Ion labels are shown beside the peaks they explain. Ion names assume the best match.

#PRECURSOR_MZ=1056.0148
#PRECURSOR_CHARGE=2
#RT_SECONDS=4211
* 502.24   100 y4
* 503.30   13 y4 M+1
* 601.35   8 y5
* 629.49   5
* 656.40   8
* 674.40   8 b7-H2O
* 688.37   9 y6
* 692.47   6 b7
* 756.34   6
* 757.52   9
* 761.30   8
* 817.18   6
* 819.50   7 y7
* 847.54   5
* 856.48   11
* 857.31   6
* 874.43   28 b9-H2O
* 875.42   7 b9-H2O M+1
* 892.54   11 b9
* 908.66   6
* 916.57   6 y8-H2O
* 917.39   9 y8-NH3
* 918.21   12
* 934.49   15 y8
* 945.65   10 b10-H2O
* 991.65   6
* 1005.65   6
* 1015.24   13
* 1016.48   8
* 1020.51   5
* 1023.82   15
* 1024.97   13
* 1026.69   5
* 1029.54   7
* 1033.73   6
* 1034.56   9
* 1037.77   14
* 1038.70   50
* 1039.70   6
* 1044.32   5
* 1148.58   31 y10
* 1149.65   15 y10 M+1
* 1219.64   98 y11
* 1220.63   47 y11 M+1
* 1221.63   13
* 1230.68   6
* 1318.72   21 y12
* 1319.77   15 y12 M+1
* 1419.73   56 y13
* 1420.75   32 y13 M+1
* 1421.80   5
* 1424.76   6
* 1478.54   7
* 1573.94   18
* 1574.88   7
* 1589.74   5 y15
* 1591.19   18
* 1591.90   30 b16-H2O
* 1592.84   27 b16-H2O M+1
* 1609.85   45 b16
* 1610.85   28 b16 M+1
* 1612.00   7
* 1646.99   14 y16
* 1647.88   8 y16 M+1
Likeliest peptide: YSTLGGITVAVDDMSVPEEK
ID confidence: 99%
Mods: none | Protein match: DNA-directed RNA polymerase subunit beta' (rpoC, Q18CF3) | Location: 622-641 | Species: Clostridioides difficile | Neutral mass: 2110.015 Da | Stretches of unproven order: Y1-L4, G6-I7, V11-D12, P17-K20

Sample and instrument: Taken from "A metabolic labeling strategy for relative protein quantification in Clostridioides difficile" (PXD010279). Species sampled: Clostridioides difficile 630. Cytosolic protein from sonicated cells, 14N sample mixed 1:1 with 15N heavy standard, SDS-PAGE with 10 gel slices, in-gel trypsin digestion, iRT peptides; nanoLC C18 80 min gradient, LTQ Orbitrap Velos Pro, top-20 DDA. Experimental condition: strain: 630Δerm; material: cells; extract: cytosolic protein fraction; medium: brain heart infusion (BHI) complex medium; time: late exponential phase; internal standard: 15N-labelled cells grown on 15N-CDCM. Digestion protease: trypsin. These are CID spectra acquired on LTQ Orbitrap Velos. Expect fragment mass errors of up to 0.5 m/z.